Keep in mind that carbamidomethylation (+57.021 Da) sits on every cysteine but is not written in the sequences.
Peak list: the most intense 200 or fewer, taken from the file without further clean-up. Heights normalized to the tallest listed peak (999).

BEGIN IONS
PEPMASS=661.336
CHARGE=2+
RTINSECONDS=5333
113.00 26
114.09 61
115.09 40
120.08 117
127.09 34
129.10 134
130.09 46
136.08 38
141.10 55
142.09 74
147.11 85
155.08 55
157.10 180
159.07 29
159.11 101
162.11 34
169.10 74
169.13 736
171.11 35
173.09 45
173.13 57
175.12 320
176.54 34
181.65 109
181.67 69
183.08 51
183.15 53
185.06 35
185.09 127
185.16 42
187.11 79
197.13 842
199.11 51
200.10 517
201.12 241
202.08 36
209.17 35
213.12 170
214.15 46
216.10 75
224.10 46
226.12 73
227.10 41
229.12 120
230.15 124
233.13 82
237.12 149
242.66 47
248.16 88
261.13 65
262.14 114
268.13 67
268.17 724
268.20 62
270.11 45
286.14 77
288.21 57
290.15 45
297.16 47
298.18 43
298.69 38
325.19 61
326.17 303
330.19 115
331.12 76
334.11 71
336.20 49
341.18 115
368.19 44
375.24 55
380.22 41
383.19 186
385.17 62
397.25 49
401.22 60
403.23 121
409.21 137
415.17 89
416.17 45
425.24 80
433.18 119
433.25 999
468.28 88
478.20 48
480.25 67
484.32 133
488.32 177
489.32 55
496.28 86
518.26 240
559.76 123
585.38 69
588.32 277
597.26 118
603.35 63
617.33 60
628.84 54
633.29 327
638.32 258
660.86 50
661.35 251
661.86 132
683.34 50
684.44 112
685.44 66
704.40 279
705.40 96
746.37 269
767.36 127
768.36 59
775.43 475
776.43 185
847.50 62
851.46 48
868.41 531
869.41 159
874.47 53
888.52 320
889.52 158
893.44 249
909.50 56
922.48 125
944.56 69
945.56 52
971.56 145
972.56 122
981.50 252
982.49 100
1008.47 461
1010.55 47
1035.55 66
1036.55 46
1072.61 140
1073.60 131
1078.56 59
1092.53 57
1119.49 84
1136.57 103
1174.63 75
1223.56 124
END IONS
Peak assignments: 147.11: y1 +K, 262.14: y2 +D, 409.21: y3 +F, 480.25: y4 +A, 638.32: y6 +GT, 767.36: y7 +E, 868.41: y8 +T, 981.50: y9 +I, 142.09: b1 +(ac)-V, 213.12: b2 +A, 341.18: b3 +Q, 129.10: y1-H2O, 130.09: y1-NH3, 1092.53: y10-NH3, 114.09: a1, 120.08: immonium F, 768.36: y7 iso1, 869.41: y8 iso1, 982.49: y9 iso1
Suggested sequence: (ac)-VAQITEGTAFDK [highly likely]
Modified residues: acetylation on the N-terminus
Formula: C58H92N14O21
Calculated mass: 1320.6561 Da
Intensity explained: 15%
Bond coverage: 10 of 11
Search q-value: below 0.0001
From protein: Cell envelope integrity protein Cei (cei, I6Y1I5)
Residues: 2-13
Species: Mycobacterium tuberculosis
Neutral mass: 1320.657 Da
Another precursor seems to contribute: SPTM(ox)LATDLSLR (2+), giving 175.12: y1, 185.09: b2, 286.14: b3, 288.21: y2, 375.24: y3, 433.18: b4, 488.32: y4, 603.35: y5, 704.40: y6, 775.43: y7, 888.52: y8, 1035.55: y9

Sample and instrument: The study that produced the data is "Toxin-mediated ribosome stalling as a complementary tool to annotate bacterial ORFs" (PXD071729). The material is from Mycobacterium tuberculosis H37Rv. For digestion, trypsin was used. MS used: Orbitrap Eclipse.